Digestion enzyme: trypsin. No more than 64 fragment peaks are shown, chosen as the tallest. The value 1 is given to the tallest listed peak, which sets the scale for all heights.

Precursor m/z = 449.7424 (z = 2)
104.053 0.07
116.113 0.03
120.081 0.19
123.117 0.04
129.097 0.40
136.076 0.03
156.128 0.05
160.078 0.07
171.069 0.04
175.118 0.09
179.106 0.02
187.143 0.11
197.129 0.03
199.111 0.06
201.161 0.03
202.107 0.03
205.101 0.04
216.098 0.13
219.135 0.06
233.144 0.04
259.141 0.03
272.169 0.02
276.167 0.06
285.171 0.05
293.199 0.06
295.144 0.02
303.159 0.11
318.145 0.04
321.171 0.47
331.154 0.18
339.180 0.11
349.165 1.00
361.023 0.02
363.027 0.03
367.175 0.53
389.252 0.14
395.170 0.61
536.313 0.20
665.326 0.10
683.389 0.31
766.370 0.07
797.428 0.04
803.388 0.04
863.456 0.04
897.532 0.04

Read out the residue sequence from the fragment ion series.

The precursor m/z of 449.7424 at charge 2+ translates to a neutral mass of 897.470 Da.

With water plus a proton (19.018) as the starting point, the y ladder from the C-terminus reads:
y1 175.118: +156.100 = R
y2 276.167: +101.049 = T
y3 389.252: +113.085 = L/I
y4 536.313: +147.061 = F
y5 683.389: +147.076 = F
y6 797.428: +114.039 = N
What is left from the last y ion to MH+: 101.05 = T

Peptide: TNFFITR | calculated mass: 897.471 Da. The mass differences alone cannot distinguish L from I.

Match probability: 99%
Explained peaks: 175.118 [y_1] | 276.167 [y_2] | 389.252 [y_3] | 536.313 [y_4] | 683.389 [y_5] | 797.428 [y_6] | 216.098 [b_2] | 259.141 [y_2-NH3] | 120.081 [F immonium]